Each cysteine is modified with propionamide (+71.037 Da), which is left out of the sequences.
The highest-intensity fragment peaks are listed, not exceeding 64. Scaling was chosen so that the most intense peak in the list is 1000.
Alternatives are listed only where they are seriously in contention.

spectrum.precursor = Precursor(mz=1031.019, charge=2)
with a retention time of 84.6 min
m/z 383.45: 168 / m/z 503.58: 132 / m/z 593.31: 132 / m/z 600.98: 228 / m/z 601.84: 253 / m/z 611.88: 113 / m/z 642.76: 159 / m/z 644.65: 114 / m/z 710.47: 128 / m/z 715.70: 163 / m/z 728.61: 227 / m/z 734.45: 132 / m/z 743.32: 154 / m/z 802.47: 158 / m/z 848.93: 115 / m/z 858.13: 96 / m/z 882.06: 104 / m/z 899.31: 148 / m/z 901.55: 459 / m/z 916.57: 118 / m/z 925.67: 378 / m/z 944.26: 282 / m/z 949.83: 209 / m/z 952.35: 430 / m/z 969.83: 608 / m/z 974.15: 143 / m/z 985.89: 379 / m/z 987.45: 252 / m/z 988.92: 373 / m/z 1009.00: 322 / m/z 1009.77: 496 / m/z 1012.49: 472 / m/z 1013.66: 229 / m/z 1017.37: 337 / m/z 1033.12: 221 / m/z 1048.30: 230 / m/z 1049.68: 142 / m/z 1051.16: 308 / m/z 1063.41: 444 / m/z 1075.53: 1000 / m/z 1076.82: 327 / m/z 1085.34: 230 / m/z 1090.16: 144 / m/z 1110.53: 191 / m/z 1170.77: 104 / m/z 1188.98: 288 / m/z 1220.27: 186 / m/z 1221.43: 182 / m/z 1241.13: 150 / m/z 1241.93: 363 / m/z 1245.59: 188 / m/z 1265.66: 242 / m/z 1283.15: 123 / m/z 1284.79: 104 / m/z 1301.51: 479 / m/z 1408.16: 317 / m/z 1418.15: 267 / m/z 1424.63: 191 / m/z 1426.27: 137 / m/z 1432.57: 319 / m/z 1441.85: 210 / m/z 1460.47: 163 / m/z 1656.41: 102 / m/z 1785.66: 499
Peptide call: LQGENSMLISSVSNPVETR [confident]
Modified residues: none | Molecular formula: C85H145N25O32S | Calculated monoisotopic mass: 2060.0208 Da | Explained intensity: 21% | Cleavages seen: 8 of 18 | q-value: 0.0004 | Protein match: Rad50/SbcC-type AAA domain-containing protein (CPZ25_017125, A0A4V1GME2) | Neutral mass: 2060.023 Da | Residues the ladder does not order: L1-G3, E4-S6, S13-N14, P15-E17, T18-R19
Fragment annotation:
* 743.32 = b(7)-NH3
* 802.47 = y(7)
* 882.06 = y(16) 2+
* 901.55 = y(8)
* 1075.53 = y(10)
* 1301.51 = y(12)
* 1432.57 = y(13)
* 1460.47 = b(14)
* 1785.66 = b(17)

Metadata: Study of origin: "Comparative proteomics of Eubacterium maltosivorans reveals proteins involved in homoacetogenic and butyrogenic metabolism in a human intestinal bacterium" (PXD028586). The sample was taken from Eubacterium maltosivorans. Eubacterium maltosivorans, a human intestinal acetogen, was grown on lactate plus acetate, on H2/CO2, or on glucose to find proteins involved in lactate use and in the Wood-Ljungdahl pathway. Cell proteomes from each growth condition (three biological replicates each) were compared. Conditions of this sample: material: cells; time: late exponential phase. Protease: trypsin. The fragmentation method was CID, and the measurements were made on LTQ Orbitrap. Low-resolution MS/MS; allow 0.5 m/z on fragment masses.